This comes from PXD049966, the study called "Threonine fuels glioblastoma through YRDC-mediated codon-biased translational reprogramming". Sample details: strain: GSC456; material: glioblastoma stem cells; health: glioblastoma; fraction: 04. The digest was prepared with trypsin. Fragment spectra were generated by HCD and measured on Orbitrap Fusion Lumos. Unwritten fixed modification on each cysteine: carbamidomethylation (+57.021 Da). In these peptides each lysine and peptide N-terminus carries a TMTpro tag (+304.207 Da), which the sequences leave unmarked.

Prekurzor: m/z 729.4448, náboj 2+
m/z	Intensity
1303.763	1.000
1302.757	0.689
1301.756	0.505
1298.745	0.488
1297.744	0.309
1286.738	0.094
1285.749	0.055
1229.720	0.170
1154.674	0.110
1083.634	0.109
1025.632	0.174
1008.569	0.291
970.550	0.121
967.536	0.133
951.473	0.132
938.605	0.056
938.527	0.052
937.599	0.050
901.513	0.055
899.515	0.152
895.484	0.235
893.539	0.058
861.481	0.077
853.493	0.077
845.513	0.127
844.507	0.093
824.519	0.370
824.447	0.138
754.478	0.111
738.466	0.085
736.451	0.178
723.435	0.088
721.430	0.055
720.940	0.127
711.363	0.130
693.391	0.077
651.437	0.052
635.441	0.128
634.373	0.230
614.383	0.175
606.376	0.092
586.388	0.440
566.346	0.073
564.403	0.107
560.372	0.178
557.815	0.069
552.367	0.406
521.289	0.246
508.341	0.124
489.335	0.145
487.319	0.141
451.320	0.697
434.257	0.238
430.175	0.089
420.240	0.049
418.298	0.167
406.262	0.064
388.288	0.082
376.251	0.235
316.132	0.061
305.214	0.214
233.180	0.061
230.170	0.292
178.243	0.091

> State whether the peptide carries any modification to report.
No, none.

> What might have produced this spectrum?
ESLPIYK - high

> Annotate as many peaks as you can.
* 451.320 = y1
* 614.383 = y2
* 824.519 = y4
* 937.599 = y5
* 434.257 = b1
* 521.289 = b2
* 634.373 = b3
* 844.507 = b5
* 406.262 = a1
* 606.376 = a3
* 305.214 = whole tag
* 938.605 = y5 13C

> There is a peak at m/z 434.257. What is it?
The ion at m/z 434.257 is b1, corresponding to the first residue (E), charge 1+.

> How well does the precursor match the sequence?
m/z (calc) = 729.4466; error = -2.5 ppm.